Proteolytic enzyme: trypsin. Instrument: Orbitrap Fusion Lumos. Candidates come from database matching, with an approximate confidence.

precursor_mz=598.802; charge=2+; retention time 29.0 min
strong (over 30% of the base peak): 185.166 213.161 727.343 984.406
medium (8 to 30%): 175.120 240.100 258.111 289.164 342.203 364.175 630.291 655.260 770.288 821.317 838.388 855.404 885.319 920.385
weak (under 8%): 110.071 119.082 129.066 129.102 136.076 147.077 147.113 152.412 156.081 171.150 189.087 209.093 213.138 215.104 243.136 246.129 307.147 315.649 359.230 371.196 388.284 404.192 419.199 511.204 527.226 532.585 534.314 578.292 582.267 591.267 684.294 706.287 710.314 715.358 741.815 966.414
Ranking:
* VLEQPPEDNR (almost certain)
Mods: none
Molecular formula: C50H81N15O19
Calculated mass: 1195.5833 Da
Share of listed intensity explained: 60%
Specificity: one end was not made by the enzyme
Residues whose order the peaks leave open: V1-L2, P6-E7
Assigned peaks:
175.12	y1+
289.16	y2+
404.19	y3+
630.29	y5+
315.65	y5++
727.34	y6+
364.18	y6++
855.40	y7+
213.16	b2+
342.20	b3+
710.31	y6-NH3+
419.20	y7-H2O++
185.17	a2+
240.10	EQ-H2O internal
243.14	LE internal
258.11	EQ internal
371.20	LEQ internal